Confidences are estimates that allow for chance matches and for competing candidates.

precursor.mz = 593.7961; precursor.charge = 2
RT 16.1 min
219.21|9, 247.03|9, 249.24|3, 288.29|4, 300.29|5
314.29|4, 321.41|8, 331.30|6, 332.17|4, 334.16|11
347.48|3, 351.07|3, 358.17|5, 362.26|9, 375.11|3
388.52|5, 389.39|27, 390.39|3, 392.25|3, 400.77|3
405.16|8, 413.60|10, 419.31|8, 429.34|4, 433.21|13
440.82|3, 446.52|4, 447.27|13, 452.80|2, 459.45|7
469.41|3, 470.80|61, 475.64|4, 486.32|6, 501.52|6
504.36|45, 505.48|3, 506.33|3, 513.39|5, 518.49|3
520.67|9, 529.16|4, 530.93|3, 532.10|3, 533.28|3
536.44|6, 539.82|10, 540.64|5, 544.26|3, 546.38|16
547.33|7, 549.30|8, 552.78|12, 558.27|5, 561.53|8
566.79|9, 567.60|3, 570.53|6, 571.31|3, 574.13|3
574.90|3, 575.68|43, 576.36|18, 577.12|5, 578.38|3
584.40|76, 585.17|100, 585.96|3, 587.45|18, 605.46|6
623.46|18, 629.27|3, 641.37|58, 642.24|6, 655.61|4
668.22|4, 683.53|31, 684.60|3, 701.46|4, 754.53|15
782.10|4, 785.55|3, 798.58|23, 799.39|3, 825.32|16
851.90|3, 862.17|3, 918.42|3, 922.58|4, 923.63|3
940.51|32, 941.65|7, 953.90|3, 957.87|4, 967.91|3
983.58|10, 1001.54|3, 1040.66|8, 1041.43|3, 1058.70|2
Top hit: FVDAIHN[Deamidated]GQGK, 0.99
Calculated mass: 1185.5778 Da
Precursor error: -0.2 ppm
Intensity explained: 55%
Bonds covered: 8 of 10
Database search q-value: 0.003
Stretches of unproven order: F1-V2, G8-Q9
Labelled peaks:
219.21: a2
247.03: b2
314.29: y3-H2O
334.16: a3
362.26: b3
389.39: y4
390.39: y4+i
405.16: a4
413.60: y8²⁺
433.21: b4
470.80: y9²⁺
504.36: y5
505.48: y5+i
520.67: y10²⁺ or b10²⁺
546.38: b5
547.33: b5+i
585.17: p-H2O²⁺
641.37: y6
642.24: y6+i
683.53: b6
684.60: b6+i
754.53: y7
798.58: b7
799.39: b7+i
825.32: y8
922.58: y9-H2O
940.51: y9
941.65: y9+i
983.58: b9
1040.66: b10

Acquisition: The sample: organism: Glycine max (soybean). The digesting enzyme was trypsin. Acquisition instrument: LTQ Orbitrap. MS2 resolution: low (0.5 m/z tolerance).